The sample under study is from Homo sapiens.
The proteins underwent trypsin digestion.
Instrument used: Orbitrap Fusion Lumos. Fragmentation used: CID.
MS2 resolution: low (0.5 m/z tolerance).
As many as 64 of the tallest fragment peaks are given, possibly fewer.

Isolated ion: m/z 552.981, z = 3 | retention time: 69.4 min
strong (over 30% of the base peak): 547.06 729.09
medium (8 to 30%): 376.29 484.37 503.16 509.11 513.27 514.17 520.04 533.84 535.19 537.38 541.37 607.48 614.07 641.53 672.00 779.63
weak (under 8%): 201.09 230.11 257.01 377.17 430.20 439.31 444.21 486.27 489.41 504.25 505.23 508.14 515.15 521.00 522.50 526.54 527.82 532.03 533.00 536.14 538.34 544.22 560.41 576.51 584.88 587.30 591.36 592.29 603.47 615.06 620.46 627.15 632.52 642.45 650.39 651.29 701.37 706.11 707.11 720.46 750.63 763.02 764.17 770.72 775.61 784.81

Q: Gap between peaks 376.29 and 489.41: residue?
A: Difference 113.12, in line with leucine or isoleucine (L/I) (residue mass 113.08).

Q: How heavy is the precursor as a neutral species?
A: Using (m/z − 1.00728) × 3, the mass is 1655.921 Da.

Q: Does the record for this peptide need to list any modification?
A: Yes, it carries a TMT 6/10/11-plex tag on K12.

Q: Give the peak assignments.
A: {"376.29": "y1", "489.41": "y2", "603.47": "y3", "484.37": "y6(2+)", "533.84": "y7(2+)", "607.48": "y8(2+)", "672.00": "y9(2+)", "729.09": "y10(2+)", "779.63": "y11(2+)", "520.04": "y11(3+)", "201.09": "b2", "444.21": "b4", "591.36": "b5", "641.53": "b11(2+)", "547.06": "precursor-18(3+)", "377.17": "y1 isotope"}

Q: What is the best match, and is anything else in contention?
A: VTNEFVHINNLK(+229.16)
Certainty: 99%
Alternative assignments: none found

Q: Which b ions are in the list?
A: b2, b4, b5 and b11.

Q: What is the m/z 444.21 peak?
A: At m/z 444.21 the ion is b4, which denotes the first 4 residues (VTNE), charge 1+.